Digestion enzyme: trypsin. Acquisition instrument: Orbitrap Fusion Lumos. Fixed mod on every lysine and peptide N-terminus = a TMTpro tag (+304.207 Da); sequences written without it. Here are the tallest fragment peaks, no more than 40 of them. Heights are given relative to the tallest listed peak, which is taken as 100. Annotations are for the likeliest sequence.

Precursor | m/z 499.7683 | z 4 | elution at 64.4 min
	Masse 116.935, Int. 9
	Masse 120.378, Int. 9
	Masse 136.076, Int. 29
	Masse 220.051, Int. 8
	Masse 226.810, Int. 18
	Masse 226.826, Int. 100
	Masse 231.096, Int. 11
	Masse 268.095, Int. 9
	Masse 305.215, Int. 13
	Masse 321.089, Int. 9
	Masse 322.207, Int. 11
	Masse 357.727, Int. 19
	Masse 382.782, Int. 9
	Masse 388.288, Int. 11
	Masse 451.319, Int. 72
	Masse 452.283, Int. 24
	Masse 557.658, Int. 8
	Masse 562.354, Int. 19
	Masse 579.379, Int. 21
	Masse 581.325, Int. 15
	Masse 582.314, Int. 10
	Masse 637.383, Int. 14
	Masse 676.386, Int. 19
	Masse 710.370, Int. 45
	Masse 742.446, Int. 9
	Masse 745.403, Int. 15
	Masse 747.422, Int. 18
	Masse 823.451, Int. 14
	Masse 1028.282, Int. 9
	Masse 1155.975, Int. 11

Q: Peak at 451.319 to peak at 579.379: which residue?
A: The match is glutamine (Q): gap 128.060, residue mass 128.059.

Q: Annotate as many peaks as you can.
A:
mz,ion
451.319,y1 +K
579.379,y2 +Q
742.446,y3 +Y
452.283,b1 +F
581.325,b2 +E
710.370,b3 +E
823.451,b4 +L
562.354,y2-NH3
231.096,int TE
136.076,imm(Y)
305.215,intact tag

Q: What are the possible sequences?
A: FEELNSTEYQK, 99%

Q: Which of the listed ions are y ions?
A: y1, y2 and y3.

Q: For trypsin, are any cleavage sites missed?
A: Zero.

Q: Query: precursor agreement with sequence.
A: The m/z calculates to 499.7684, so the error is -0.3 ppm.

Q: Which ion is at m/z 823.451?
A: m/z 823.451: b4, the first 4 residues (FEEL), charge 1+.